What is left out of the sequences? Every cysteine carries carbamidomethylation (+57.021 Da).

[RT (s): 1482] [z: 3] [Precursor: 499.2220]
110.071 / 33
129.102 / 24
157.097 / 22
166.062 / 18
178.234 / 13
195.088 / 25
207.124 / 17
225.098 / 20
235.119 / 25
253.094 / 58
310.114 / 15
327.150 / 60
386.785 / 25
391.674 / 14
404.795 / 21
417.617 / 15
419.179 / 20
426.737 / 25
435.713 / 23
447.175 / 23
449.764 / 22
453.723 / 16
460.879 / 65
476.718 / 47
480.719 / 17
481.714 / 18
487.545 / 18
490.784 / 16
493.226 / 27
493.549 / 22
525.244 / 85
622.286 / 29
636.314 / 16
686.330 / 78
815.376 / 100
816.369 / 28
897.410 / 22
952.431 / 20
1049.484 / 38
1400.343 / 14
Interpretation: DHGHPHESYNFR
Estimated confidence: firm, 99%
Not ruled out: none
Modifications: none
Explained intensity: 60%
Cleavages seen: 7 of 11
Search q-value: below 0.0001
Observed mass: 1494.644 Da
Residues the ladder does not order: S8-R12
Annotated peaks: 110.071 is imm. H, 195.088 is int(HG), 207.124 is int(HP-CO), 225.098 is a2, 235.119 is int(HP), 253.094 is b2, 310.114 is b3, 419.179 is a4, 447.175 is b4, 460.879 is y11+++, 476.718 is y7++, 493.549 is parent-NH3+++, 525.244 is y8++, 622.286 is y10++, 686.330 is y5, 815.376 is y6, 952.431 is y7, 1049.484 is y8

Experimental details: Peptides were produced with trypsin as the protease. Precursors were fragmented using HCD; instrument: Orbitrap Fusion Lumos.